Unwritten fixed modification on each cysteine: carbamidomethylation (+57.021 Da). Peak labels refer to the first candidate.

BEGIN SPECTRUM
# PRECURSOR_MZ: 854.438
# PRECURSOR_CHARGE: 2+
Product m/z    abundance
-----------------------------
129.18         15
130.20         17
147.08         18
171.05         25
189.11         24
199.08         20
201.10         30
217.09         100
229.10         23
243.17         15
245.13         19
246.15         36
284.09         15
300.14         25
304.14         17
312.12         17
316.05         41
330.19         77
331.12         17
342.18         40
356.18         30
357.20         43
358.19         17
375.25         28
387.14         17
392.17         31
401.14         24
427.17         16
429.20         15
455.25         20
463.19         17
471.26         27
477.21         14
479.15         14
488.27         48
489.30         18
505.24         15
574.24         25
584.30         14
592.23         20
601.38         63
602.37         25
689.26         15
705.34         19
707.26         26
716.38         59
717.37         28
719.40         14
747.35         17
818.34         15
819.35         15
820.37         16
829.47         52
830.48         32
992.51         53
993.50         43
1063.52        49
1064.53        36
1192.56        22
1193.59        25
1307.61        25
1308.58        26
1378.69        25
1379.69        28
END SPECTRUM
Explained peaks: 147.08 -> y1 | 246.15 -> y2 | 375.25 -> y3 | 488.27 -> y4 | 601.38 -> y5 | 716.38 -> y6 | 829.47 -> y7 | 992.51 -> y8 | 1063.52 -> y9 | 1192.56 -> y10 | 1307.61 -> y11 | 1378.69 -> y12 | 217.09 -> b2 | 330.19 -> b3 | 401.14 -> b4 | 129.18 -> y1-H2O | 229.10 -> y2-NH3 | 357.20 -> y3-H2O | 471.26 -> y4-NH3 | 584.30 -> y5-NH3 | 199.08 -> b2-H2O | 312.12 -> b3-H2O | 189.11 -> a2 | 489.30 -> y4 iso1 | 602.37 -> y5 iso1 | 717.37 -> y6 iso1 | 830.48 -> y7 iso1 | 1064.53 -> y9 iso1
Candidates, best first:
* TDLADEAYLDLLEVK (99%)
Modifications: none
Explained intensity: 56%
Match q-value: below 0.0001
Protein's organism: Trichodesmium erythraeum
Precursor neutral mass: 1706.861 Da

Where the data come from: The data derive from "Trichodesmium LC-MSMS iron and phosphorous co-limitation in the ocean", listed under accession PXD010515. The sample was obtained from Trichodesmium erythraeum IMS101. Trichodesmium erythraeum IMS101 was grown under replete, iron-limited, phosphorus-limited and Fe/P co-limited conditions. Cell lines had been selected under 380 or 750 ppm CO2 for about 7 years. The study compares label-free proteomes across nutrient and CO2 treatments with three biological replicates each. The peptides result from digestion with trypsin. Instrument | Orbitrap Fusion. Expect fragment mass errors of up to 0.5 m/z.